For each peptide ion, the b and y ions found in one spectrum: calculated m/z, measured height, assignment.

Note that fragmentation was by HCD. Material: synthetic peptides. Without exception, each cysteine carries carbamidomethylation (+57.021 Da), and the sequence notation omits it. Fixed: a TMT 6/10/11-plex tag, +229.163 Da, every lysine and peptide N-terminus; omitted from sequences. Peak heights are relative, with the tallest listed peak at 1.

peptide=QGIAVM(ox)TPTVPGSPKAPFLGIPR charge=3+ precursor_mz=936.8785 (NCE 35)
(175.1190,0.06)(y1) (272.1717,0.13)(y2) (358.2288,0.22)(b1) (385.2558,0.02)(y3) (415.2502,0.23)(b2) (442.2773,0.07)(y4) (528.3343,0.40)(b3) (599.3714,0.59)(b4) (614.3924,0.01)(y9++) (662.9188,0.28)(y10++)
(698.4398,0.58)(b5) (702.4297,0.02)(y6) (706.4348,0.10)(y11++) (734.9455,0.04)(y12++) (783.4719,0.95)(y13++) (799.4825,0.23)(y7) (833.0061,0.11)(y14++) (845.4752,0.18)(b6) (870.5196,0.10)(y8) (883.5300,0.11)(y15++)
(932.0563,0.26)(y16++) (946.5229,0.19)(b7) (970.0580,0.02)(b15++) (982.5801,0.05)(y17++) (1005.5765,0.02)(b16++) (1105.6321,0.01)(y19++) (1127.6371,0.01)(b18++) (1141.1506,0.01)(y20++) (1144.6234,0.05)(b9) (1197.6926,0.01)(y21++)
(1212.6899,0.01)(b20++) (1227.7775,0.03)(y9) (1243.6918,0.06)(b10) (1324.8302,0.21)(y10) (1411.8623,0.09)(y11) (1468.8838,0.12)(y12) (1565.9365,1.00)(y13) (1665.0049,0.04)(y14) (1766.0526,0.03)(y15) (1863.1053,0.13)(y16)
(1964.1531,0.02)(y17)

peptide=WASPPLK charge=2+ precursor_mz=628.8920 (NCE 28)
(342.2363,0.10)(y4++) (376.2757,0.29)(y1) (416.2495,0.61)(b1) (487.2866,0.55)(b2) (489.3598,0.02)(y2) (574.3187,0.99)(b3) (586.4125,0.18)(y3) (683.4653,1.00)(y4) (770.4974,0.33)(y5) (841.5345,0.25)(y6)
(881.5082,0.05)(b6)

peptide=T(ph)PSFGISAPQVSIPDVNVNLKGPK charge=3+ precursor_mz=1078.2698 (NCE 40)
(376.2757,0.51)(y1) (411.1842,1.00)(b1) (444.3076,0.09)(y4++) (473.3285,0.44)(y2) (500.8496,0.08)(y5++) (530.3500,0.78)(y3) (557.8711,0.12)(y6++) (595.2690,0.04)(b3) (607.4053,0.10)(y7++) (664.4268,0.12)(y8++)
(713.9609,0.35)(y9++) (742.3374,0.07)(b4) (771.4744,0.04)(y10++) (799.3589,0.21)(b5) (820.0008,0.61)(y11++) (876.5428,0.04)(y12++) (887.6078,0.42)(y4) (912.4429,0.18)(b6) (920.0588,0.04)(y13++) (969.5930,0.05)(y14++)
(999.4750,0.05)(b7) (1000.6919,0.17)(y5) (1070.5121,0.33)(b8) (1082.1487,0.09)(y16++) (1114.7349,0.34)(y6) (1213.8032,0.09)(y7) (1295.6234,0.04)(b10) (1327.8462,0.14)(y8) (1426.9146,0.12)(y9) (1541.9415,0.04)(y10)
(1638.9943,0.60)(y11) (1839.1104,0.06)(y13)

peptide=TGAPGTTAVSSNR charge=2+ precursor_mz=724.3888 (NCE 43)
(175.1190,0.74)(y1) (289.1619,0.12)(y2) (331.2179,0.48)(b1) (376.1939,0.12)(y3) (388.2393,0.93)(b2) (459.2765,1.00)(b3) (463.2259,0.17)(y4) (495.2542,0.01)(y10++) (556.3292,0.01)(b4) (562.2944,0.07)(y5)
(613.3507,0.12)(b5) (633.3315,0.09)(y6) (714.3984,0.11)(b6) (734.3792,0.07)(y7) (815.4460,0.12)(b7) (835.4268,0.03)(y8) (886.4832,0.19)(b8) (892.4483,0.07)(y9) (985.5516,0.05)(b9) (989.5010,0.36)(y10)
(1060.5382,0.05)(y11) (1072.5836,0.02)(b10) (1117.5596,0.16)(y12)